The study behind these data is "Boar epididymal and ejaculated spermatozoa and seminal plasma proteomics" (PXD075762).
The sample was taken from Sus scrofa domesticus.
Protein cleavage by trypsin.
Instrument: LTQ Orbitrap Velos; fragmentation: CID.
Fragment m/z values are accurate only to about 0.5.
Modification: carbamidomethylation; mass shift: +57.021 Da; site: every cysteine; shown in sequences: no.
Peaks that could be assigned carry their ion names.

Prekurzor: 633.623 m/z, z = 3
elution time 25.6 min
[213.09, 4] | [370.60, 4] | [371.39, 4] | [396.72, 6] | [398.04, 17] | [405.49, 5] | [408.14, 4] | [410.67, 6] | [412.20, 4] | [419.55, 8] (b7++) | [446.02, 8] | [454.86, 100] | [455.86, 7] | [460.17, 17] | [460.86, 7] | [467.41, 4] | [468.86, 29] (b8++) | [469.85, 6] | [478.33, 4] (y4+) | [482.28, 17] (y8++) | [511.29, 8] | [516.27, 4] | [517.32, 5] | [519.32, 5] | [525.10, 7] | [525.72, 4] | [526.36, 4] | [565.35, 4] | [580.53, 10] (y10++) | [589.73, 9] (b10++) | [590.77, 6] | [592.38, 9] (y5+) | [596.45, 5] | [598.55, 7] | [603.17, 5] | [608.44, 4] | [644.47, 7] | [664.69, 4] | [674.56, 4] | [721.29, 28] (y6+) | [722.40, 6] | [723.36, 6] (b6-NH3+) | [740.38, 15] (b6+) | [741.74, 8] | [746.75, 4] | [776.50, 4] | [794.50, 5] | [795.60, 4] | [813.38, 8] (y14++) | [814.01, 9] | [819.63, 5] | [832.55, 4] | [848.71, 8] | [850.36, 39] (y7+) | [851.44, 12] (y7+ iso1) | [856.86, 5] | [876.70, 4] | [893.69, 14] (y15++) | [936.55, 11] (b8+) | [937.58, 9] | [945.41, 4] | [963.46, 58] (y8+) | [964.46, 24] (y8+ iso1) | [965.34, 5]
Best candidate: LCNTHNPVIEENSEDK, 0.99
Mods: only the fixed ones | Molecular formula: C77H123N23O31S | Calculated mass: 1897.8476 Da | Share of listed intensity explained: 45% | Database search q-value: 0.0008 | Observed mass: 1897.847 Da | Order not shown by the fragments: N3-N6, S13-K16